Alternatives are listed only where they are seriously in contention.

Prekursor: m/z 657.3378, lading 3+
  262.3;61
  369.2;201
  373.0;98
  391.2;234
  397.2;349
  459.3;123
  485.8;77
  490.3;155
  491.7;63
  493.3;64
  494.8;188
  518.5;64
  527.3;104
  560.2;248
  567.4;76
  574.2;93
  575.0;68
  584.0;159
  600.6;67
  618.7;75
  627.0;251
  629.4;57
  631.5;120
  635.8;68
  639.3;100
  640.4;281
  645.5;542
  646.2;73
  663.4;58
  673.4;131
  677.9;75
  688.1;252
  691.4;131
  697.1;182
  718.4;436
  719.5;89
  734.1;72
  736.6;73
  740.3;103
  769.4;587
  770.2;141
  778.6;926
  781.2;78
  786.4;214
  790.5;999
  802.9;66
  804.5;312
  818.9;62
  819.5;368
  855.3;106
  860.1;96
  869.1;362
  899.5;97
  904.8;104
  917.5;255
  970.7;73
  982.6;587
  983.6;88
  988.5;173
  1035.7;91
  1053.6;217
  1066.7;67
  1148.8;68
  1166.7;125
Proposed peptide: EADVYIIIAYTDIVEDK 99%
PTMs: none; Molecular formula: C90H140N18O31; Calculated monoisotopic mass: 1968.9932 Da; Mass error: -0.8 ppm; Intensity explained: 75%; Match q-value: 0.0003; Species: Butyrivibrio fibrisolvens
Fragment assignments:
* 262.3 = y2
* 391.2 = y3
* 490.3 = y4
* 718.4 = y6
* 819.5 = y7
* 982.6 = y8
* 491.7 = y8^2
* 1053.6 = y9
* 527.3 = y9^2
* 1166.7 = y10
* 584.0 = y10^2
* 640.4 = y11^2
* 697.1 = y12^2
* 778.6 = y13^2
* 691.4 = b6
* 804.5 = b7
* 917.5 = b8
* 459.3 = b8^2
* 988.5 = b9
* 494.8 = b9^2
* 627.0 = b11^2
* 790.5 = b14^2
* 855.3 = b15^2
* 518.5 = y9-H2O^2
* 631.5 = y11-H2O^2
* 688.1 = y12-H2O^2
* 769.4 = y13-H2O^2
* 397.2 = b4-H2O
* 560.2 = b5-H2O
* 673.4 = b6-H2O
* 786.4 = b7-H2O
* 899.5 = b8-H2O
* 485.8 = b9-H2O^2
* 567.4 = b10-H2O^2
* 663.4 = a6
* 719.5 = y6+i
* 983.6 = y8+i

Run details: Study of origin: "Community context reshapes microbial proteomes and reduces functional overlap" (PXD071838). Digestion was done with trypsin. Ions fragmented via CID. The fragment scans are low resolution (about ±0.5 m/z).